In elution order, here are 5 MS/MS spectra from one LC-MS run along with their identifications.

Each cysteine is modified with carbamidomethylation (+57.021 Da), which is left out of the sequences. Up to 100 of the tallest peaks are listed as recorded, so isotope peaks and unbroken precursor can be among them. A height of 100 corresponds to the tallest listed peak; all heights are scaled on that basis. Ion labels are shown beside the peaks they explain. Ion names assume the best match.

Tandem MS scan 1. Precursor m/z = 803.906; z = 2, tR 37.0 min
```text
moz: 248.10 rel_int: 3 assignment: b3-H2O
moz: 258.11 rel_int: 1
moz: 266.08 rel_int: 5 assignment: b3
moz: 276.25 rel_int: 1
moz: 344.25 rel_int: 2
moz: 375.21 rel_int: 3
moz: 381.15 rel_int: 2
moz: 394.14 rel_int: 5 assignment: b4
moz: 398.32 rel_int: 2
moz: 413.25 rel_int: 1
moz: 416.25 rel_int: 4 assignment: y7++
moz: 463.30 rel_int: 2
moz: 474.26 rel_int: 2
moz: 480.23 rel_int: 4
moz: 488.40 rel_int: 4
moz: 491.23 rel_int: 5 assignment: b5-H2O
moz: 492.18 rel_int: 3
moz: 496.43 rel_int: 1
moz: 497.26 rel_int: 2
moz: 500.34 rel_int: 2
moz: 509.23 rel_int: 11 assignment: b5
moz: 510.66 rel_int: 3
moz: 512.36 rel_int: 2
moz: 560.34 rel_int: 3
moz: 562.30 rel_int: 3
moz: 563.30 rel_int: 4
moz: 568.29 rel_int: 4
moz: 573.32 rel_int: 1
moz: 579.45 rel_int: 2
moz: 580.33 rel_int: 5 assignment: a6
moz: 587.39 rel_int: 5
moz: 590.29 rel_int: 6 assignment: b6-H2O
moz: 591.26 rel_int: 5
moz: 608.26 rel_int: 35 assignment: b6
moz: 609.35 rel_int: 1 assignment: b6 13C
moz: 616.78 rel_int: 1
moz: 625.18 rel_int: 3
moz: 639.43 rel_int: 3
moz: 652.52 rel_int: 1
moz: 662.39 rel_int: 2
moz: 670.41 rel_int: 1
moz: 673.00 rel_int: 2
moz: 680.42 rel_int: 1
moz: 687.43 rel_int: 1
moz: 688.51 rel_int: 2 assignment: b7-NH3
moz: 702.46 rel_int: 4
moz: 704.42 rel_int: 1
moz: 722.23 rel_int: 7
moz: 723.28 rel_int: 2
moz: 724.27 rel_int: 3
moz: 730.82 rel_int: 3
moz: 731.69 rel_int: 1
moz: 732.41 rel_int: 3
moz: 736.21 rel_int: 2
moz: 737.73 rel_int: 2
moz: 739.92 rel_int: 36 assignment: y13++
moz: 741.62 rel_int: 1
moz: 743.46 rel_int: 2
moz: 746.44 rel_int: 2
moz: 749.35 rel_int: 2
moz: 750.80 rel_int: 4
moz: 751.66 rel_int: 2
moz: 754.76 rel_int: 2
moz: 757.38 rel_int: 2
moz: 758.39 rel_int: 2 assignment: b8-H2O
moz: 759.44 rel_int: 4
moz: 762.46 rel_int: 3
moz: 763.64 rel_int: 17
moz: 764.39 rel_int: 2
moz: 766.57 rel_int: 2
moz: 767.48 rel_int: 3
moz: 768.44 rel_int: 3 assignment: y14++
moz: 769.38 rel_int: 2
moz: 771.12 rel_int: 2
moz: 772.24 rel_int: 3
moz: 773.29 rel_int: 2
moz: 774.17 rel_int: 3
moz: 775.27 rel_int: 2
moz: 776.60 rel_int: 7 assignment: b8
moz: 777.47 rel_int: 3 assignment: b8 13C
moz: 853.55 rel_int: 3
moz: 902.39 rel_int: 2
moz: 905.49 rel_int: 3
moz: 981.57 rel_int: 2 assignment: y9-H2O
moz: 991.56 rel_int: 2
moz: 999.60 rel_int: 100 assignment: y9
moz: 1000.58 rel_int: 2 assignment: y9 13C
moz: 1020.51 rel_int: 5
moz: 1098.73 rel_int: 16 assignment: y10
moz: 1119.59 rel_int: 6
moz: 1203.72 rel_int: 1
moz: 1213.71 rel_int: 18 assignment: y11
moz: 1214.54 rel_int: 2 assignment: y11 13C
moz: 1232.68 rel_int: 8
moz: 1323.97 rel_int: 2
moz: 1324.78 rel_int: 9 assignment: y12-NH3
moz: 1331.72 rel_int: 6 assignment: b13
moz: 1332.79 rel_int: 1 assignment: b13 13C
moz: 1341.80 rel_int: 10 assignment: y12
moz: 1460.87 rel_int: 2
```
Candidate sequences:
1) AGHQDVPADDVIIEK, very high

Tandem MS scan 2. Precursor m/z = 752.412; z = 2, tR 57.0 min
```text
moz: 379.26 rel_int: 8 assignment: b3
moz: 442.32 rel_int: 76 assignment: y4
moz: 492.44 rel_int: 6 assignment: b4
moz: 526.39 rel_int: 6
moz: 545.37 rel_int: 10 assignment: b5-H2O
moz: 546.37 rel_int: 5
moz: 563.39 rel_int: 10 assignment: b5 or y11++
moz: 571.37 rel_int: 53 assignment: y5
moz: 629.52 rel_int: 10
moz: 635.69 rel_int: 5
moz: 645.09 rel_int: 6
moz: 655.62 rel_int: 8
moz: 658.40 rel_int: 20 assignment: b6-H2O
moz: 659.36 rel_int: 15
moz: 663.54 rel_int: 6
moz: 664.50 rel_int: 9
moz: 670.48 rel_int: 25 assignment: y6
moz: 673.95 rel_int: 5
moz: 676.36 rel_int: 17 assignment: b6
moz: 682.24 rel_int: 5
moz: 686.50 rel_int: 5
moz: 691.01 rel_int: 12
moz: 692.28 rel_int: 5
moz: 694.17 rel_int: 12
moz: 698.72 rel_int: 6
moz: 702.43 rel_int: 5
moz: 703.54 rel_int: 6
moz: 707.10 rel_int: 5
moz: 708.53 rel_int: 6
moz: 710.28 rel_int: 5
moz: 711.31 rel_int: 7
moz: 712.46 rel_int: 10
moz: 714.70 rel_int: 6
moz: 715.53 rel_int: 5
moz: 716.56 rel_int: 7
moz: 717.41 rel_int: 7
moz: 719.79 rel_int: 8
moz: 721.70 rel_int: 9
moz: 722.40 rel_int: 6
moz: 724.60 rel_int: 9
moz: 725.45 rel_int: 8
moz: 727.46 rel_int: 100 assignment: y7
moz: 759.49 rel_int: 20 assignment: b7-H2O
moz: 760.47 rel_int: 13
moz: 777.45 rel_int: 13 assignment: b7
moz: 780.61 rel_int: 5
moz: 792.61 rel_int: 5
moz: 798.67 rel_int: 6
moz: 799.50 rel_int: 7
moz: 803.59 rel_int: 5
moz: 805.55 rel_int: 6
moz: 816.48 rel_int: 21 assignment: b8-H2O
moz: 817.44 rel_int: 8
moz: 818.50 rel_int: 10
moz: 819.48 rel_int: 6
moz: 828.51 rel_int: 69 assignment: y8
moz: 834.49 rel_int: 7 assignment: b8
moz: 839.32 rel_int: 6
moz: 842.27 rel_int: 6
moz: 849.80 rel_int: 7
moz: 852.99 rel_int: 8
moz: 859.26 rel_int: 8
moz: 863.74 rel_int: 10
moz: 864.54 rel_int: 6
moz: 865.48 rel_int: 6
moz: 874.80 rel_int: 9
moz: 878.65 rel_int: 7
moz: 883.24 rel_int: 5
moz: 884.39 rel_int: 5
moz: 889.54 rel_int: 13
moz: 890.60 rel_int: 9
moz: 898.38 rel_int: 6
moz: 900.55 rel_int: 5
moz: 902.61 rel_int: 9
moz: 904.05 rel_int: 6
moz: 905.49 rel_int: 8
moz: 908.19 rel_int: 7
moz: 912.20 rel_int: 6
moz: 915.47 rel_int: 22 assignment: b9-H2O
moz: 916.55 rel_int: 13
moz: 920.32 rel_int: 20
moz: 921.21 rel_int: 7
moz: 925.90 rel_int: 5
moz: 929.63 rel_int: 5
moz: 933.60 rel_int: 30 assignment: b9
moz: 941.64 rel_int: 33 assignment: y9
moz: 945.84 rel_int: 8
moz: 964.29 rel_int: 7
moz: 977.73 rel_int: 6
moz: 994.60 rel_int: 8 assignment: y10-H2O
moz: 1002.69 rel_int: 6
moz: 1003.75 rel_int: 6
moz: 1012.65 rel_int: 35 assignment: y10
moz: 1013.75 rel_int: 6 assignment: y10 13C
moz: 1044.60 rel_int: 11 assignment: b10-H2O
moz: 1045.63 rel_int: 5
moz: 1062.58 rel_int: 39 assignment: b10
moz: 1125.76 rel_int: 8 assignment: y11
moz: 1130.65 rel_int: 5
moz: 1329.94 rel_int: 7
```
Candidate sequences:
1) NTYLALTGVEPGIR, very high

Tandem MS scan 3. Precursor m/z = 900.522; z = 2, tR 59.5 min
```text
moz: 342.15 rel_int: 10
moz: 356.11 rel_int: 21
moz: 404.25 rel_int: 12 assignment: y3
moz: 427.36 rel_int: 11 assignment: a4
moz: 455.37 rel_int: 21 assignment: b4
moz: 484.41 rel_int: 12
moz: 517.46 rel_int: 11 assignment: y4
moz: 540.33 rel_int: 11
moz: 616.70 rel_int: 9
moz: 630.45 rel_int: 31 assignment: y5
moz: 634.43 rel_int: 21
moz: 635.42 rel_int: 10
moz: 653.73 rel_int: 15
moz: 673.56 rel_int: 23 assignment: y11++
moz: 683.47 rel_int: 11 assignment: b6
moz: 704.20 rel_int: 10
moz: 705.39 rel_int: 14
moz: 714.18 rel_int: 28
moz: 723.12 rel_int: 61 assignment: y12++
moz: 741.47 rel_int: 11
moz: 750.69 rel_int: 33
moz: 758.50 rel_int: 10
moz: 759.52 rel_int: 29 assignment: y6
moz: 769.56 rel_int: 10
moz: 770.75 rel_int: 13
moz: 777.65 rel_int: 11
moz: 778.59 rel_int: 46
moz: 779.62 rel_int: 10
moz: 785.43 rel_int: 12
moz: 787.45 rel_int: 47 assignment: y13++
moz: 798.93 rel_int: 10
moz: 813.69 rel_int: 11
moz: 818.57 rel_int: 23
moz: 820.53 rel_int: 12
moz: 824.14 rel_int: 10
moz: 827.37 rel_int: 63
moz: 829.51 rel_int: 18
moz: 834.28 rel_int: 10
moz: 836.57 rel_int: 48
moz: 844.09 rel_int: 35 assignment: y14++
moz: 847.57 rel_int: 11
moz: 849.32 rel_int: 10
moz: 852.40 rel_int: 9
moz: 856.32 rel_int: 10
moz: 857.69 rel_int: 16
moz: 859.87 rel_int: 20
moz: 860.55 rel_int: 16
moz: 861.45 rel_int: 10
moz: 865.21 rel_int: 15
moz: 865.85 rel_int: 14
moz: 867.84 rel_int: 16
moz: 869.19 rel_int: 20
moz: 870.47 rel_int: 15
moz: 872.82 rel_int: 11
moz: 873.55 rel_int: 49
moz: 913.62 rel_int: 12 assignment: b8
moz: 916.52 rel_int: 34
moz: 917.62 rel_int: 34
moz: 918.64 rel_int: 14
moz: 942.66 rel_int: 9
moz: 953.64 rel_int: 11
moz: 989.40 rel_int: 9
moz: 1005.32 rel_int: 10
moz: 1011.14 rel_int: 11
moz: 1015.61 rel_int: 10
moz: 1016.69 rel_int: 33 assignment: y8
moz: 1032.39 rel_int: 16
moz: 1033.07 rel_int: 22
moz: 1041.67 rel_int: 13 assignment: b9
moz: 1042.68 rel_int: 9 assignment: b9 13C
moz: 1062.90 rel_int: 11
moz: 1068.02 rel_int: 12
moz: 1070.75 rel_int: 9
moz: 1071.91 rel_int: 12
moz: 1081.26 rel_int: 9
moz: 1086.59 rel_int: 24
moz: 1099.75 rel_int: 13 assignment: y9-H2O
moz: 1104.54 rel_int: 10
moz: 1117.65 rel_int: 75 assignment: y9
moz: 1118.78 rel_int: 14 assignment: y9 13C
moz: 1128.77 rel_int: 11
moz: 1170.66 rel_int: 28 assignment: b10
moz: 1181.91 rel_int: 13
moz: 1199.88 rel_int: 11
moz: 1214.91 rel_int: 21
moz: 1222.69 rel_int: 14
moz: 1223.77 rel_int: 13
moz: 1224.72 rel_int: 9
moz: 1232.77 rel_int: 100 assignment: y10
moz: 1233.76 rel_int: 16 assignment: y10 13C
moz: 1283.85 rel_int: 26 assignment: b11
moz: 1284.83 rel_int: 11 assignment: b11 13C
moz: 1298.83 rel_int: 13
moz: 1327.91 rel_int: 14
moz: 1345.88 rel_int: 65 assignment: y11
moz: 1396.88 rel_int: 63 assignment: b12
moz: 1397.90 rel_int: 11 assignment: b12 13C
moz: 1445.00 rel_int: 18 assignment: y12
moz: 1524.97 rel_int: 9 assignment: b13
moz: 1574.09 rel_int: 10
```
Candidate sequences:
1) LLEVLDTEKELLKEK, very high

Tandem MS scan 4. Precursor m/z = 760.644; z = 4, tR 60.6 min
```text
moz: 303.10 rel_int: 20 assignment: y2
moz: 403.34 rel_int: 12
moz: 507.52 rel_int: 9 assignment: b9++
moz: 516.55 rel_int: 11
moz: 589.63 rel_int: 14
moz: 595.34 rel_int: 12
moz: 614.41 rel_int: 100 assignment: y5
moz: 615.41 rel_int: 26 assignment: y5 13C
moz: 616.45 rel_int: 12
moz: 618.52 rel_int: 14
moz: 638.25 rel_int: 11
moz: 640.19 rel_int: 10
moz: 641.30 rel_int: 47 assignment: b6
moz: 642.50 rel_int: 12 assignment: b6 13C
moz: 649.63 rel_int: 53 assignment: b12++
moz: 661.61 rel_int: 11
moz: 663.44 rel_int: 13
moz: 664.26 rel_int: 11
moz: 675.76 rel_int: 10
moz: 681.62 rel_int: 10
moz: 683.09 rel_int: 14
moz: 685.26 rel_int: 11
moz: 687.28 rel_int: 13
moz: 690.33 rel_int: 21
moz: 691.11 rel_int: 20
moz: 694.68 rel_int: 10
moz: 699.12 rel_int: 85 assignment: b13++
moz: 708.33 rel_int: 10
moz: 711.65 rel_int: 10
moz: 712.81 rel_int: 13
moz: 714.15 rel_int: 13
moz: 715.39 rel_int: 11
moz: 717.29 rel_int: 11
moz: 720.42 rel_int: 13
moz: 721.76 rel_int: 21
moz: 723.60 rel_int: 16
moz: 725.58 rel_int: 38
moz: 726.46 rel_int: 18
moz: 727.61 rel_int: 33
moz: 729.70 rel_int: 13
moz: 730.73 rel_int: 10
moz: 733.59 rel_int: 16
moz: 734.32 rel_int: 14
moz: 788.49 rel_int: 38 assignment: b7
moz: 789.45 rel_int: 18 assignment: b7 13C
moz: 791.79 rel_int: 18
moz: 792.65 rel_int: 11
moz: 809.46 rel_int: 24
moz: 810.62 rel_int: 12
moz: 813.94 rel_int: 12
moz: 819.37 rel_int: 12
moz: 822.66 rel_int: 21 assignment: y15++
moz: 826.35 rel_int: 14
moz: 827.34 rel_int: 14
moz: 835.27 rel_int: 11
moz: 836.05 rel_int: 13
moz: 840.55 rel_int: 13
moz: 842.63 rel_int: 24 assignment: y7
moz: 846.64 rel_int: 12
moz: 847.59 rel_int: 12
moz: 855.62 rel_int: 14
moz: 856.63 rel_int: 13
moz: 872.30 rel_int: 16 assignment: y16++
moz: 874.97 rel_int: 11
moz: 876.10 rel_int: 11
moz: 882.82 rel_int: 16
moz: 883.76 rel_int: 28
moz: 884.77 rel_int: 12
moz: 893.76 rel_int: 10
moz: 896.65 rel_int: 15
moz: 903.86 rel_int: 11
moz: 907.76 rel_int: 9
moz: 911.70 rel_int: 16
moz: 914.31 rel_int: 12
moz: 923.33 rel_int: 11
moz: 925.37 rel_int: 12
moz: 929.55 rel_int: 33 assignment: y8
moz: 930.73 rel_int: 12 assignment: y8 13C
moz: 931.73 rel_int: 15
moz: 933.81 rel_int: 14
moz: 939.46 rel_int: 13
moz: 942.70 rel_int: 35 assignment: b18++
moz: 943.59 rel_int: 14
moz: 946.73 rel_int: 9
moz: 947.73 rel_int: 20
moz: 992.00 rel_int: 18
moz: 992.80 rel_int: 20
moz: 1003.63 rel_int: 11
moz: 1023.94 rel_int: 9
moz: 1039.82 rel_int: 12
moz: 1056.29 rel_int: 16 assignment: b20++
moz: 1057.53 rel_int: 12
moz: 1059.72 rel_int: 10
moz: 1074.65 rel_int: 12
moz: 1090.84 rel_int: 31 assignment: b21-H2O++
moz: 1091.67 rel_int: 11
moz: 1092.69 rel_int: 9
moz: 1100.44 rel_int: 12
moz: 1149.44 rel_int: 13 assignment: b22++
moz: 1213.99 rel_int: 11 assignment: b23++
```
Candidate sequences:
1) ARDQAVFPQNGLVVSSVDVQSVEPVDQR, very high

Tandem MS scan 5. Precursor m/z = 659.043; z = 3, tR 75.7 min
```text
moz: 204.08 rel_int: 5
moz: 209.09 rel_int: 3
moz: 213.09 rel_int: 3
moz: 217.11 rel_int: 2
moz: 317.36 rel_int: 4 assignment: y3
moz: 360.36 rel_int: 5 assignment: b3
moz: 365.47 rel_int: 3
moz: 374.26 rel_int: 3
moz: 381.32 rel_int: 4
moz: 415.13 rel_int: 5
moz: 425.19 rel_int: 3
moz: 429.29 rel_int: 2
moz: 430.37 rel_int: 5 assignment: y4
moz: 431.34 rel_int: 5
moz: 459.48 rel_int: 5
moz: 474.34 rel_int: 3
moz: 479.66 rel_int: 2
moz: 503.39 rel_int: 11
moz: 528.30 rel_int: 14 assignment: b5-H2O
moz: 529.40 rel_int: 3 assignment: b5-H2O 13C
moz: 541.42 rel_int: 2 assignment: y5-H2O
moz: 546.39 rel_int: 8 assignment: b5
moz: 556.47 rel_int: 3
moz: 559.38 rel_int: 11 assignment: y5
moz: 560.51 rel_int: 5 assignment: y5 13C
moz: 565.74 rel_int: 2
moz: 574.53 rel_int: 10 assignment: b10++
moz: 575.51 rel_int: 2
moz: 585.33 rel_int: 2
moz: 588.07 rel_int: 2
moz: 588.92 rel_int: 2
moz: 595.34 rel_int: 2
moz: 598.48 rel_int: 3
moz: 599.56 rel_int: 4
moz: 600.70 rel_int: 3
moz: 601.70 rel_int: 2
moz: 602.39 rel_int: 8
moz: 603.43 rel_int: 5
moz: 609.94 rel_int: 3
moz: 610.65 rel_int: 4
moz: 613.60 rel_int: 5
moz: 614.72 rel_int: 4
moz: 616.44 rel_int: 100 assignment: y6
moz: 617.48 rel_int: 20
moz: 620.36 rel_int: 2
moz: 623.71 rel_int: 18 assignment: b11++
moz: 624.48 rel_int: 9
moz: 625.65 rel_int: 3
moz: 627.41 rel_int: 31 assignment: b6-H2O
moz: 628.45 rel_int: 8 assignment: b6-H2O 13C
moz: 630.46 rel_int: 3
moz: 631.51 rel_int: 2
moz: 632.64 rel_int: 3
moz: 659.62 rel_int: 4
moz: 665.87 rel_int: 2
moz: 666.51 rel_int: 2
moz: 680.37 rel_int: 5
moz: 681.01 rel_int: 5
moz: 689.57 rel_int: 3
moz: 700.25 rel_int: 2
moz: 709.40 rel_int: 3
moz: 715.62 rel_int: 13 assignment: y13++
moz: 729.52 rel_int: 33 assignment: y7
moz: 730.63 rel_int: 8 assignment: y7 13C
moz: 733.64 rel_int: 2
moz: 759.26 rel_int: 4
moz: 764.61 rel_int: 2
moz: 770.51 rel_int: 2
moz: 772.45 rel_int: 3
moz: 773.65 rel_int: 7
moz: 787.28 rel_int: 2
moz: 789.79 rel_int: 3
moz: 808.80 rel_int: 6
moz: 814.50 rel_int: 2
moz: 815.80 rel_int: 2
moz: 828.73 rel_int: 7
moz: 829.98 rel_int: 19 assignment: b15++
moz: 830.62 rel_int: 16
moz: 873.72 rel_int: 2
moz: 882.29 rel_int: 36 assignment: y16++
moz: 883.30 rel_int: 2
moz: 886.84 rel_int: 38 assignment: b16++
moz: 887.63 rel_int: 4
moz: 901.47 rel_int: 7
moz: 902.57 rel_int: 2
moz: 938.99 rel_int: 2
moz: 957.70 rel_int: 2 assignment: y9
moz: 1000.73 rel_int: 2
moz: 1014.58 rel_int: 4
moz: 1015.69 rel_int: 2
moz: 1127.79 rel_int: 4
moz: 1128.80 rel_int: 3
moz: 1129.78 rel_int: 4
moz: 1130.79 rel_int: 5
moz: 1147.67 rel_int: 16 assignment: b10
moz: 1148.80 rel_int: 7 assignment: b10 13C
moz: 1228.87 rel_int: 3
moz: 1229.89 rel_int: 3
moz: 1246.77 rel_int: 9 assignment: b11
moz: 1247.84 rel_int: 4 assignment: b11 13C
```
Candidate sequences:
1) VLFVSVPFEEVLGEILGK, very high

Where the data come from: Digestion protease: trypsin. Fragments were measured at unit resolution, so match them within 0.5 m/z.